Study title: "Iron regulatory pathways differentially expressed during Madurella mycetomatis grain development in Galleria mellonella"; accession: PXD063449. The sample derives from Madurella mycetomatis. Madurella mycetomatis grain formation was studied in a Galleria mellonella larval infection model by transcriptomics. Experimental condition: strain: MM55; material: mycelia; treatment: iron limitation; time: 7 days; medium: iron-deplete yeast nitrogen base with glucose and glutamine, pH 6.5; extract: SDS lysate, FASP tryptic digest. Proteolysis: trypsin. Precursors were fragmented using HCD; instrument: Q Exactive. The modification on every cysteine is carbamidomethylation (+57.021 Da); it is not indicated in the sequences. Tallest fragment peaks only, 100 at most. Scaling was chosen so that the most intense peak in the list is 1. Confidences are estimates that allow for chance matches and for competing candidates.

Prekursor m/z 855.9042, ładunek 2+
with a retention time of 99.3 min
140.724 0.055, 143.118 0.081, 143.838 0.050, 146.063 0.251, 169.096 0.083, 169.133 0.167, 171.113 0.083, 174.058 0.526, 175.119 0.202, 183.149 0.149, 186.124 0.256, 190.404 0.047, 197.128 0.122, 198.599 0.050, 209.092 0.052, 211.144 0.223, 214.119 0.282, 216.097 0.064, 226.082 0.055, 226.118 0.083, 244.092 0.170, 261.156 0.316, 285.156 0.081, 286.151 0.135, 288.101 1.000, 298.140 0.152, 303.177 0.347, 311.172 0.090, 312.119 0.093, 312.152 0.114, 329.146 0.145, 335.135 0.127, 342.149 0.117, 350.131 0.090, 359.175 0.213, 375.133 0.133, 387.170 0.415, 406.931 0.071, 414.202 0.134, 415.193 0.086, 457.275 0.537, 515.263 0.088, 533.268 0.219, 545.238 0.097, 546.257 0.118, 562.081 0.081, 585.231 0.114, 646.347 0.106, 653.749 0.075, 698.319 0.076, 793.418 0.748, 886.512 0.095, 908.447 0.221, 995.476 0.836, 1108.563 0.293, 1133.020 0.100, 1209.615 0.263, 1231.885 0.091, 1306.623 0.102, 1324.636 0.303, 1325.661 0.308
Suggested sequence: (ac)-MNVDTISDFLTEQR - almost certain
Modifications: acetylation on the N-terminus; Chemical formula: C72H115N19O27S; Cleavages seen: 12 of 13; Protein: PCI domain-containing protein (MMYC01_203993, A0A175W5Q3); Residues: 1-14; Neutral mass: 1709.794 Da
Ions assigned: 175.119 -> y1, 303.177 -> y2, 533.268 -> y4, 646.347 -> y5, 793.418 -> y6, 908.447 -> y7, 995.476 -> y8, 1108.563 -> y9, 1209.615 -> y10, 1324.636 -> y11, 174.058 -> b1, 288.101 -> b2, 387.170 -> b3, 286.151 -> y2-NH3, 415.193 -> y3-NH3, 1306.623 -> y11-H2O, 585.231 -> b5-H2O, 698.319 -> b6-H2O, 146.063 -> a1, 359.175 -> a3, 186.124 -> int. NV-CO, 214.119 -> int. NV, 329.146 -> int. NVD